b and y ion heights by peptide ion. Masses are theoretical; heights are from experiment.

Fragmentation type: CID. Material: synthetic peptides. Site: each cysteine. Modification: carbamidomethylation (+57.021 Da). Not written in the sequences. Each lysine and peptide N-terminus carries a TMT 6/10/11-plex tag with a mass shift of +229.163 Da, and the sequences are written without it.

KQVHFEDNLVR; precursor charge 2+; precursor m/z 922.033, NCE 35
387.271 / 2% "y3"
501.314 / 75% "y4"
587.428 / 15% "b1"
614.366 / 5% "b6^2+"
616.341 / 19% "y5"
671.880 / 15% "b7^2+"
715.487 / 15% "b2"
728.901 / 18% "b8^2+"
745.384 / 5% "y6"
785.443 / 27% "b9^2+"
814.555 / 20% "b3"
834.977 / 34% "b10^2+"
892.452 / 26% "y7"
951.614 / 11% "b4"
1029.511 / 21% "y8"
1098.682 / 6% "b5"
1128.580 / 11% "y9"
1227.725 / 18% "b6"
1256.638 / 15% "y10"
1342.752 / 100% "b7"
1456.795 / 3% "b8"
1569.879 / 9% "b9"
1668.947 / 18% "b10"

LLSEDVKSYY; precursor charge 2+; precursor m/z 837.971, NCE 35
343.254 / 28% "b1"
345.145 / 2% "y2"
444.755 / 1% "y5^2+"
456.338 / 24% "b2"
543.370 / 29% "b3"
610.306 / 2% "y8^2+"
622.387 / 42% "b7^2+"
665.903 / 30% "b8^2+"
666.848 / 12% "y9^2+"
672.413 / 23% "b4"
747.434 / 82% "b9^2+"
787.440 / 100% "b5"
789.434 / 23% "y4"
886.508 / 12% "b6"
888.503 / 90% "y5"
1003.530 / 22% "y6"
1132.572 / 11% "y7"
1219.604 / 37% "y8"
1243.766 / 1% "b7"
1332.688 / 35% "y9"

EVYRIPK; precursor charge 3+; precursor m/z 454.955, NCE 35
237.168 / 16% "y2^2+"
359.213 / 21% "b1"
371.760 / 3% "y4^2+"
376.276 / 27% "y1"
389.226 / 100% "b4^2+"
458.281 / 10% "b2"
473.328 / 91% "y2"
494.295 / 4% "b6^2+"
502.826 / 61% "y6^2+"
586.413 / 19% "y3"
621.345 / 15% "b3"

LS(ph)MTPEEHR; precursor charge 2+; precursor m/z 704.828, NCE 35
312.178 / 78% "y2"
343.254 / 19% "b1"
384.685 / 1% "y6^2+"
441.220 / 33% "y3"
450.206 / 2% "y7^2+"
510.253 / 12% "b2"
533.705 / 11% "y8^2+"
570.263 / 7% "y4"
617.772 / 8% "b8^2+"
641.293 / 32% "b3"
667.316 / 100% "y5"
742.341 / 12% "b4"
768.363 / 29% "y6"
839.394 / 5% "b5"
899.404 / 62% "y7"
968.436 / 46% "b6"
1066.402 / 7% "y8"
1097.479 / 49% "b7"
1234.538 / 20% "b8"

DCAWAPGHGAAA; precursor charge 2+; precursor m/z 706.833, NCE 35
345.197 / 3% "b1"
426.210 / 5% "y5"
483.231 / 2% "y6"
505.228 / 1% "b2"
562.761 / 23% "b8^2+"
576.265 / 4% "b3"
580.284 / 51% "y7"
591.272 / 44% "b9^2+"
626.790 / 90% "b10^2+"
651.321 / 10% "y8"
662.309 / 91% "b11^2+"
762.344 / 22% "b4"
833.381 / 100% "b5"
837.400 / 2% "y9"
930.434 / 2% "b6"
987.456 / 10% "b7"
1068.468 / 2% "y11"
1124.515 / 3% "b8"

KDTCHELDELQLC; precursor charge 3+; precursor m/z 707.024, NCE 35
292.133 / 8% "y2"
351.731 / 2% "b2^2+"
402.255 / 2% "b3^2+"
420.191 / 1% "y3"
550.800 / 2% "b5^2+"
615.321 / 6% "b6^2+"
658.784 / 1% "y10^2+"
662.318 / 4% "y5"
671.863 / 7% "b7^2+"
729.377 / 18% "b8^2+"
793.898 / 19% "b9^2+"
850.440 / 37% "b10^2+"
890.429 / 2% "y7"
914.469 / 100% "b11^2+"
963.533 / 4% "b4"
971.011 / 51% "b12^2+"

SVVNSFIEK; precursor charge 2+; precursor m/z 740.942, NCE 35
317.202 / 40% "b1"
376.276 / 65% "y1"
416.271 / 64% "b2"
505.318 / 57% "y2"
515.339 / 62% "b3"
533.311 / 1% "y7^2+"
618.402 / 49% "y3"
629.382 / 47% "b4"
716.414 / 37% "b5"
765.471 / 41% "y4"
852.503 / 52% "y5"
863.482 / 44% "b6"
966.546 / 100% "y6"
976.567 / 48% "b7"
1065.614 / 78% "y7"
1105.609 / 60% "b8"
1164.683 / 30% "y8"

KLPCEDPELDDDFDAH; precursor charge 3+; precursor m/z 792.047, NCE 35
227.114 / 1% "y2"
350.760 / 1% "b2^2+"
479.301 / 2% "b4^2+"
489.209 / 4% "y4"
543.823 / 7% "b5^2+"
587.428 / 5% "b1"
601.336 / 100% "b6^2+"
604.236 / 6% "y5"
644.752 / 2% "y11^2+"
649.863 / 1% "b7^2+"
700.512 / 8% "b2"
714.384 / 15% "b8^2+"
719.263 / 6% "y6"
770.926 / 17% "b9^2+"
828.439 / 20% "b10^2+"
834.290 / 2% "y7"
885.953 / 19% "b11^2+"
943.466 / 33% "b12^2+"
947.374 / 8% "y8"
1017.001 / 7% "b13^2+"
1074.514 / 52% "b14^2+"
1076.417 / 1% "y9"
1086.638 / 2% "b5"
1110.033 / 31% "b15^2+"
1173.469 / 23% "y10"
1201.665 / 15% "b6"
1427.760 / 2% "b8"

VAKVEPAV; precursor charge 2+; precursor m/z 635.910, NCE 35
286.176 / 4% "y3"
329.239 / 4% "b1"
400.276 / 2% "b2"
415.219 / 5% "y4"
428.805 / 13% "b4^2+"
471.795 / 2% "y7^2+"
493.326 / 100% "b5^2+"
541.852 / 9% "b6^2+"
577.371 / 30% "b7^2+"
757.534 / 3% "b3"
856.602 / 4% "b4"
871.545 / 2% "y6"
942.582 / 7% "y7"
985.645 / 14% "b5"

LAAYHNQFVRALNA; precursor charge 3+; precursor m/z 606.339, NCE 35
272.664 / 2% "y5^2+"
322.198 / 5% "y6^2+"
343.254 / 5% "b1"
388.219 / 2% "y4"
393.229 / 21% "b5^2+"
414.291 / 2% "b2"
450.250 / 22% "b6^2+"
459.761 / 13% "y8^2+"
485.328 / 14% "b3"
514.280 / 30% "b7^2+"
516.783 / 10% "y9^2+"
544.320 / 25% "y5"
585.312 / 100% "y10^2+"
587.814 / 90% "b8^2+"
637.348 / 3% "b9^2+"
643.389 / 14% "y6"
648.392 / 37% "b4"
666.844 / 5% "y11^2+"
702.363 / 8% "y12^2+"
715.399 / 16% "b10^2+"
737.881 / 6% "y13^2+"
750.917 / 14% "b11^2+"
785.451 / 19% "b5"
790.457 / 19% "y7"
807.459 / 30% "b12^2+"
864.481 / 10% "b13^2+"
899.494 / 3% "b6"
918.516 / 13% "y8"
1032.558 / 11% "y9"